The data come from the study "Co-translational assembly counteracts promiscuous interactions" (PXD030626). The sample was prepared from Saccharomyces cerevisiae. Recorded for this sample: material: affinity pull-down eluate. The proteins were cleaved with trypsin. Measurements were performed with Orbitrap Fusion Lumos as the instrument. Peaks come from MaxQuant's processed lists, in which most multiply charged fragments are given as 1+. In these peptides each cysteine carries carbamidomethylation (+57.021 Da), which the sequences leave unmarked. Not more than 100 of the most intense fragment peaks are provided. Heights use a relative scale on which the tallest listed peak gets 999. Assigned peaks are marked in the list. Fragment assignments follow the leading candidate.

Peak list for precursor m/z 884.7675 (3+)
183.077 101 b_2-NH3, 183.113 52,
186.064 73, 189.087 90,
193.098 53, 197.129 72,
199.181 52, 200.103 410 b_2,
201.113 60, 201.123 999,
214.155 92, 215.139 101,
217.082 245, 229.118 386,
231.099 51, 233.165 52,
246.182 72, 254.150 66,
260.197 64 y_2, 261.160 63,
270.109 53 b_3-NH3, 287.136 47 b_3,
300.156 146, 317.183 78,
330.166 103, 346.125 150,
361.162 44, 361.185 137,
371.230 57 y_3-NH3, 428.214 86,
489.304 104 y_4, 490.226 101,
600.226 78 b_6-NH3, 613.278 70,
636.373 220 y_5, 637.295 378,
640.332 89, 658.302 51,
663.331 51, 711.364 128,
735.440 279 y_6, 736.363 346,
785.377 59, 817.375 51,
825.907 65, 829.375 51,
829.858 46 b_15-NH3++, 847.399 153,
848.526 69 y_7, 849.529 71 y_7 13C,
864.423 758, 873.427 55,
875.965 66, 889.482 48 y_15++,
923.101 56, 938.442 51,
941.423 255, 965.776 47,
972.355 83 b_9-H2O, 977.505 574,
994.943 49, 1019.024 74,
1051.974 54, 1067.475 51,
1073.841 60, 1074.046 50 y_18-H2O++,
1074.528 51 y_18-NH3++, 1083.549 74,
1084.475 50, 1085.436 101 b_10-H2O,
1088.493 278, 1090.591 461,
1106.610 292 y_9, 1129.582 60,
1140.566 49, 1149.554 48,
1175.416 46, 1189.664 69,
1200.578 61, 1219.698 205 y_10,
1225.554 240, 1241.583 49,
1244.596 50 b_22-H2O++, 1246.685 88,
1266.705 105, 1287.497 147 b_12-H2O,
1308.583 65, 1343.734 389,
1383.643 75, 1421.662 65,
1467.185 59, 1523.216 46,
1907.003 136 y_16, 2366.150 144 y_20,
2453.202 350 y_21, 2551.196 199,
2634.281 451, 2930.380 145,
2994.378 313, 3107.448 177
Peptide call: QASSNEEEDLSDKLEEIVFTQLK
Estimated confidence: 0.99
PTMs: none; Molecular formula: C113H182N28O45; Theoretical neutral mass: 2651.2814 Da; Bond coverage: 11 of 22; Species: Saccharomyces cerevisiae; Neutral mass: 2651.281 Da; Residues the ladder does not order: Q1-A2, S4-E7, D9-K13, T20-Q21, L22-K23